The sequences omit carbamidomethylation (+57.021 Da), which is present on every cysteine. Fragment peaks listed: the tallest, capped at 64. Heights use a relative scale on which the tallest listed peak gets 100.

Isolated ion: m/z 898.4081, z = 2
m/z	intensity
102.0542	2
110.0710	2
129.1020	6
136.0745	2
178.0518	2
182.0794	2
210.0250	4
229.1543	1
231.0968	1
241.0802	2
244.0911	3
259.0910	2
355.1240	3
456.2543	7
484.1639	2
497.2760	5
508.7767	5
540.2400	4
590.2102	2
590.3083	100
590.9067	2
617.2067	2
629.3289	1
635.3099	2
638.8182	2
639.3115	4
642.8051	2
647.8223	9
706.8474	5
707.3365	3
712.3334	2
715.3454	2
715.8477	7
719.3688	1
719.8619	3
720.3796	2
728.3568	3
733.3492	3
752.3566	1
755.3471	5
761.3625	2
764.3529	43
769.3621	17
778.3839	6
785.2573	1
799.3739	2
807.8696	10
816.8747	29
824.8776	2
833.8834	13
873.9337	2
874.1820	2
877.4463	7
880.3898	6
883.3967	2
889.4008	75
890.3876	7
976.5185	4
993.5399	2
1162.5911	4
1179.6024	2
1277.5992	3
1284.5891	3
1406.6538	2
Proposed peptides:
#1 EENEDGEVVRVRDSY, 0.99
Modifications: none; Monoisotopic mass: 1794.8020 Da; Explained intensity: 75%; Bonds covered: 11 of 14; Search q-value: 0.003; Protein: Vesicular inhibitory amino acid transporter (SLC32A1, Q9H598); Organism: Homo sapiens; Stretches of unproven order: G6-E7, V8-R10
Assignments: a(1) (102.0542) | imm(Y) (136.0745) | y(1) (182.0794) | a(2) (231.0968) | b(2)-H2O (241.0802) | int EN (244.0911) | b(2) (259.0910) | b(3)-H2O (355.1240) | b(4)-H2O (484.1639) | y(8)^2 (497.2760) | y(4) (540.2400) | y(10)^2 (590.3083) | b(5) (617.2067) | y(11)-H2O^2 (638.8182) | y(5) (639.3115) | y(11)^2 (647.8223) | b(12)^2 (706.8474) | y(12)^2 (712.3334) | b(13)-H2O^2 (755.3471) | b(13)^2 (764.3529) | y(13)^2 (769.3621) | y(6)-NH3 (778.3839) | b(7)-H2O (785.2573) | b(14)^2 (807.8696) | y(14)-H2O^2 (824.8776) | y(14)^2 (833.8834) | y(7)-NH3 (877.4463) | prec-H2O^2 (889.4008) | y(8)-NH3 (976.5185) | y(8) (993.5399) | y(10)-NH3 (1162.5911) | y(10) (1179.6024) | y(11)-NH3 (1277.5992) | y(12)-NH3 (1406.6538)

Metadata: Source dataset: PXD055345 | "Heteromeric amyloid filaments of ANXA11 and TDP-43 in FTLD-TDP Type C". Taxon: Homo sapiens. Conditions of this sample: material: prefrontal cortex, sarkosyl-insoluble filament extract; clinical group: FTLD-TDP type C; extract: sarkosyl-insoluble, chymotrypsin digest; fraction: 1. Proteolysis: chymotrypsin. Spectra were recorded on Q Exactive Plus using HCD fragmentation.